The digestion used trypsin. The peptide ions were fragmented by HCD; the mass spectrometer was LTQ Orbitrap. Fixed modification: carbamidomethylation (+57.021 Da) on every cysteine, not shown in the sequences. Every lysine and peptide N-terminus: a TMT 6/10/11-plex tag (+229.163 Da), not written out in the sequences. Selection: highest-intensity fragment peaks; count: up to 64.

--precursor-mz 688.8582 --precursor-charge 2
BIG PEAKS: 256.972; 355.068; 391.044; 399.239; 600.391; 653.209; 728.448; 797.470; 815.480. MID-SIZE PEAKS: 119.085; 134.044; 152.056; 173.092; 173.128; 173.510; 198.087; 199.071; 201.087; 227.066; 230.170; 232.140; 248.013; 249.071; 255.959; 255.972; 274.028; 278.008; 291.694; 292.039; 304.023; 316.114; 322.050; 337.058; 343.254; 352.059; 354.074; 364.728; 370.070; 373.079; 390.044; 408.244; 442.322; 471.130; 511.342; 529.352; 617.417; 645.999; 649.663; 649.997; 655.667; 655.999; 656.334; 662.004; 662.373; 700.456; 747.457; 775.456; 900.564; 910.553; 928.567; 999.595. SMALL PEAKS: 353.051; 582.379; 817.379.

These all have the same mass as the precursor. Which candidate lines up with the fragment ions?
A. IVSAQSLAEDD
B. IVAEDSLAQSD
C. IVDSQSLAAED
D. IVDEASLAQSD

IVSAQSLAEDD, choice A.

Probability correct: 99%
Peak identities: 815.480: b6, 797.470: b6-H2O, 728.448: b5, 600.391: b4, 249.071: y2, 529.352: b3, 928.567: b7, 134.044: y1, 442.322: b2, 999.595: b8, 343.254: b1, 910.553: b7-H2O, 316.114: int AED, 230.170: tag ion, 900.564: a7, 700.456: a5, 511.342: b3-H2O, 582.379: b4-H2O